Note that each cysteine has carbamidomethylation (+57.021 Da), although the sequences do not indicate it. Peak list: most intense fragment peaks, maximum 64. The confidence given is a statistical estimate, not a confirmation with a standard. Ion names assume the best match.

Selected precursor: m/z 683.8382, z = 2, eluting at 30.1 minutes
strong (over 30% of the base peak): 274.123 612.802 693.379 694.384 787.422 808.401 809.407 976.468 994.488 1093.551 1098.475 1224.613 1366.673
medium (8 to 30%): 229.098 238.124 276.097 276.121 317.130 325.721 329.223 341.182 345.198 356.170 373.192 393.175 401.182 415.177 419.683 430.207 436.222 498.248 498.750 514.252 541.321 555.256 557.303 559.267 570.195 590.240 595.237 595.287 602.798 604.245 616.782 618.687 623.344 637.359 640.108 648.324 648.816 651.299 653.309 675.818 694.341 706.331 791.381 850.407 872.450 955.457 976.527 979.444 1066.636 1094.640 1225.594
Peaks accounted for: precursor = 1366.67, y(11) = 1224.61, y(9) = 994.49, y(7) = 693.38, y(10) = 1093.55, y(8) = 808.40, y(9)-18 = 976.47, b(3) = 274.12, y(11)^2 = 612.80, a(4) = 345.20, VWD internal = 401.18, y(8)-17 = 791.38, b(4) = 373.19, y(12)^2 = 648.32, b(5) = 559.27
Best hit: AAMVWDGPVHAGR (confidence 0.99)
Modified residues: none; Formula: C60H91N19O16S; Error: +0.5 ppm; Share of listed intensity explained: 42%; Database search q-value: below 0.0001; Source protein: Lysophospholipid acyltransferase (CCNA_00306, A0A0H3C491); Location: 192-204; Order not shown by the fragments: G7-R13

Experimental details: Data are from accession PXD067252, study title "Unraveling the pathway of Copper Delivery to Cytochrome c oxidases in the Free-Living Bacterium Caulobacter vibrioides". The sample originates from Caulobacter vibrioides NA1000. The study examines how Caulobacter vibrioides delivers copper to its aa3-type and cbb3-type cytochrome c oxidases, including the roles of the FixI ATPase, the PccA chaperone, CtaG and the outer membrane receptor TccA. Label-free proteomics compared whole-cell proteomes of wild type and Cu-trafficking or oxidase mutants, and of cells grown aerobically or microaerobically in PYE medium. Sample conditions: strain: NA1000; material: whole cells. Protein digestion was performed with trypsin. Instrument | timsTOF Pro.